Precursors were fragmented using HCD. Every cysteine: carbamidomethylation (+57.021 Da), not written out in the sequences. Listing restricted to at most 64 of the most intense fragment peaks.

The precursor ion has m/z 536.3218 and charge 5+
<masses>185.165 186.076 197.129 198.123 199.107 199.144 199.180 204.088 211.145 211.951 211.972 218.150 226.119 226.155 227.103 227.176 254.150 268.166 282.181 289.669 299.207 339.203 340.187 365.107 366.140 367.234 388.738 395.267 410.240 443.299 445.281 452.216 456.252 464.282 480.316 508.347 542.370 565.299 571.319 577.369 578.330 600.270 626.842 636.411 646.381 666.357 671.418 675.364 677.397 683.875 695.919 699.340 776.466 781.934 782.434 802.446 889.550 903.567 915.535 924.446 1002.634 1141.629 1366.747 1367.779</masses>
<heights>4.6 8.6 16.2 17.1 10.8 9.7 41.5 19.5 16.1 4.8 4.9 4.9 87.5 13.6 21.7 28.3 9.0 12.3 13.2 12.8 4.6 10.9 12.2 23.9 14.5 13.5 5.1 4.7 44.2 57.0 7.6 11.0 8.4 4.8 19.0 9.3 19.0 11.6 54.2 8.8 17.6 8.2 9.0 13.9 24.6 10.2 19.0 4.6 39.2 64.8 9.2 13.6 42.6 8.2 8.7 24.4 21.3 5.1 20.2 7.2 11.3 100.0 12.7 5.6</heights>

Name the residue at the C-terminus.
Lysine, symbol K.

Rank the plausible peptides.
ILPLAQPAVVLPVPQPEIMEVPKAK
Estimated confidence: 99%

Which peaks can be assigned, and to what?
  218.150 y2
  443.299 y4
  542.370 y5
  671.418 y6
  802.446 y7
  915.535 y8
  1141.629 y10
  571.319 y10^2
  1366.747 y12
  683.875 y12^2
  456.252 y12^3
  781.934 y14^2
  227.176 b2
  508.347 b5
  636.411 b6
  903.567 b9
  1002.634 b10
  626.842 y11-17^2
  675.364 y12-17^2
  199.180 a2
  197.129 int(PV)
  198.123 int(QP-28)
  199.107 int(PE-28)
  199.144 int(VV)
  211.145 int(LP)
  226.119 int(QP)
  226.155 int(PK)
  227.103 int(PE)
  268.166 int(PAV)
  282.181 int(PLA)
  340.187 int(PEI)
  367.234 int(PAVV)
  395.267 int(LPLA)
  410.240 int(PLAQ)
  452.216 int(PQPE)
  480.316 int(PAVVL)
  565.299 int(PQPEI)
  577.369 int(PAVVLP)
  578.330 int(PLAQPA)
  600.270 int(PEIME)
  699.340 int(PEIMEV)
  782.434 y14^2+i

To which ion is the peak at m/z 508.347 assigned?
Identity of m/z 508.347: b5 - the first 5 residues (ILPLA), charge 1+.

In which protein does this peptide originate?
Beta-casein (CSN2, P05814), residues 81 to 105.

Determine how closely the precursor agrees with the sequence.
With a calculated m/z of 536.3203, the error comes to +2.8 ppm.